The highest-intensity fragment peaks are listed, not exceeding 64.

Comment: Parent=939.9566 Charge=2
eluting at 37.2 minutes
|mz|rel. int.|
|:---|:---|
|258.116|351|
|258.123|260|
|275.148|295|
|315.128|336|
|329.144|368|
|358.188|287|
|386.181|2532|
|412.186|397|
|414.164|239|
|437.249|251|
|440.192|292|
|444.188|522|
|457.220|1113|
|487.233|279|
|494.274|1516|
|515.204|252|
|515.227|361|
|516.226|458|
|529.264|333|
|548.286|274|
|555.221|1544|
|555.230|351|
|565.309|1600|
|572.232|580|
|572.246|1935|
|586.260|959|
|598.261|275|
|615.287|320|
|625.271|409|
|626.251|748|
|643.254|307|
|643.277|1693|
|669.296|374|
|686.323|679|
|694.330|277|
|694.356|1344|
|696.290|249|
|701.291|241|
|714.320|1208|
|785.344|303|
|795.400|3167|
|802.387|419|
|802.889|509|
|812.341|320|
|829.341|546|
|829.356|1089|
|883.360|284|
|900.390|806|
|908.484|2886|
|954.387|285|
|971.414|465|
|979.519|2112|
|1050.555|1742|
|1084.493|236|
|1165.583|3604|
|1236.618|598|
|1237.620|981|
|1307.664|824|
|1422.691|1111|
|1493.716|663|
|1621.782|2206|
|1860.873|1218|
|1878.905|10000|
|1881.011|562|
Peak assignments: b2 (258.123), QAD internal (315.128), ADAA internal (329.144), a3 (358.188), b3 (386.181), y3 (437.249), b4-NH3 (440.192), b4 (457.220), y4 (494.274), y5-NH3 (548.286), b5-NH3 (555.221), y5 (565.309), b5 (572.246), a6 (615.287), b6-H2O (625.271), b6-NH3 (626.251), b6 (643.277), a7 (686.323), y6 (694.356), b7 (714.320), y7 (795.400), y16-H2O(2+) (802.387), y16-NH3(2+) (802.889), b8 (829.341), b9-NH3 (883.360), b9 (900.390), y8 (908.484), b10-NH3 (954.387), b10 (971.414), y9 (979.519), y10 (1050.555), b11 (1084.493), y11 (1165.583), y12 (1236.618), y13 (1307.664), y14 (1422.691), y15 (1493.716), y16 (1621.782), prec (1878.905)
Proposed sequence: WAQADAADAALTEAGYVR 99%
PTMs: none; Calculated monoisotopic mass: 1877.8908 Da; Precursor error: +4.2 ppm; Bonds covered: 14 of 17; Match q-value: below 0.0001; Protein: Coproporphyrinogen-III oxidase (hemN, A0A0H3C9G8); Organism: Caulobacter vibrioides; Order taken from the database: W1-A2, Y16-R18

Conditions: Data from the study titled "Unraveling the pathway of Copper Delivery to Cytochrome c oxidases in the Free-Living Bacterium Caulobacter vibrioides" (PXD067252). The analysed material came from Caulobacter vibrioides NA1000. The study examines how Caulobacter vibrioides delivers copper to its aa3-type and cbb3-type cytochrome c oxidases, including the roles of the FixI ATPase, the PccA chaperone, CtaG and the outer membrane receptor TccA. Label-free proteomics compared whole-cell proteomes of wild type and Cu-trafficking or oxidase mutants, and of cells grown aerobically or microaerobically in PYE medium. Recorded for this sample: strain: NA1000; material: whole cells. Proteins were cut into peptides with trypsin. The instrument was timsTOF Pro.